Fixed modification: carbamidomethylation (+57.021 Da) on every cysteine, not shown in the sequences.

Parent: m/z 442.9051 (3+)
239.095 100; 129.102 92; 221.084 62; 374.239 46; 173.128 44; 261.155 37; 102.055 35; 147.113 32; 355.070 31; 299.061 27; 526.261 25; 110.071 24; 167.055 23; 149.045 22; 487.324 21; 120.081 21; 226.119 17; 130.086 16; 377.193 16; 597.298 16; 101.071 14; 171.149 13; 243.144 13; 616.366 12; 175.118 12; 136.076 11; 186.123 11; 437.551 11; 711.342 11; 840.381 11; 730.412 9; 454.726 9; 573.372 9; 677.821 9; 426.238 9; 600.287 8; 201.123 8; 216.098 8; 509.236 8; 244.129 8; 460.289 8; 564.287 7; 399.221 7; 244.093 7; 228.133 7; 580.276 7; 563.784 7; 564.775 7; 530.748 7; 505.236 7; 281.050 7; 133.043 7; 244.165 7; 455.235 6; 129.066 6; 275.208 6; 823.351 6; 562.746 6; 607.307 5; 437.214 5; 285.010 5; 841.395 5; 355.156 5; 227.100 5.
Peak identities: 147.113 (y1 +K), 261.155 (y2 +N), 374.239 (y3 +I), 487.324 (y4 +I), 244.165 (y4²⁺), 616.366 (y5 +E), 730.412 (y6 +N), 243.144 (b2 +KN), 526.261 (b5 +PEG), 597.298 (b6 +A), 711.342 (b7 +N), 840.381 (b8 +E), 129.102 (y1-H2O), 130.086 (y1-NH3), 244.129 (y2-NH3), 226.119 (b2-NH3), 509.236 (b5-NH3), 580.276 (b6-NH3), 823.351 (b8-NH3), 102.055 (immonium E)
Best candidate: KNPEGANEIINK
How sure: 99%
Runners-up: -
Elemental formula: C56H95N17O20; Theoretical neutral mass: 1325.6939 Da; Explained intensity: 40%; Backbone bonds with an ion: 8 of 11; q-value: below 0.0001; Measured neutral mass: 1325.693 Da

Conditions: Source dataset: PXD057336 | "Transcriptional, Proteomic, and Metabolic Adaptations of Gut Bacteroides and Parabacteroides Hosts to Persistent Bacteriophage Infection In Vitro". Proteins were cut into peptides with trypsin. Tandem mass spectra were obtained on Orbitrap Exploris 480 by means of HCD fragmentation.